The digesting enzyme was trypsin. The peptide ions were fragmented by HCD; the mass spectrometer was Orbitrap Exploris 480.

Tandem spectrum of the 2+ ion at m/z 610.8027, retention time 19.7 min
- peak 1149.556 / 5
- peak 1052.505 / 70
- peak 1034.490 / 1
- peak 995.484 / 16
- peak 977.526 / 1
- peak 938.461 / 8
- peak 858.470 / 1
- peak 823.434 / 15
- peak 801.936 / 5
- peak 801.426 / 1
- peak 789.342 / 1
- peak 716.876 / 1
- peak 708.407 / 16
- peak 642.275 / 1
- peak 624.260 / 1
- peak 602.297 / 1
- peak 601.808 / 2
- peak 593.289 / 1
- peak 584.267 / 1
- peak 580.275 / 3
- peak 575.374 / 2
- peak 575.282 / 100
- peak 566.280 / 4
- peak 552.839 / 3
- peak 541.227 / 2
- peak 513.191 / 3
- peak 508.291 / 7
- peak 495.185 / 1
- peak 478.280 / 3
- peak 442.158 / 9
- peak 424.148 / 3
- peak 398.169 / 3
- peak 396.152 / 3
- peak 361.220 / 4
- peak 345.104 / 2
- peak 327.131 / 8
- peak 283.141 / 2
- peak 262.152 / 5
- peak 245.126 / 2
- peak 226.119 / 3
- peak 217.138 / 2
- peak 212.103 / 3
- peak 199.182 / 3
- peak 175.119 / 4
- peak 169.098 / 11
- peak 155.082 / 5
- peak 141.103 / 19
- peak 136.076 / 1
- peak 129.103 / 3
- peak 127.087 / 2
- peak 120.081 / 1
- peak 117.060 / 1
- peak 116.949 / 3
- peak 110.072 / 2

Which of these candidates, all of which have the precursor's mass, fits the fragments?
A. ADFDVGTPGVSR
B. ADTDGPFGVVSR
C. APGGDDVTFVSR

Chosen: C (APGGDDVTFVSR). Match counts for b and y ions: 5 for A, 5 for B and 16 for C.

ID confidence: near certain, 99%
Identified fragments:
ion	m/z
imm F	120.081
internal PG-CO	127.087
a2	141.103
internal PG	155.082
b2	169.098
y1	175.119
internal PGG	212.103
b3	226.119
y2-NH3	245.126
y2	262.152
b4	283.141
internal PGGD	327.131
internal GGDD	345.104
y3	361.220
b5	398.169
internal PGGDD	442.158
b6-H2O	495.185
y4	508.291
b6	513.191
internal PGGDDV	541.227
y11-H2O^2	566.280
y11^2	575.282
y6	708.407
y7	823.434
y8	938.461
y9	995.484
y10-H2O	1034.490
y10	1052.505
y11	1149.556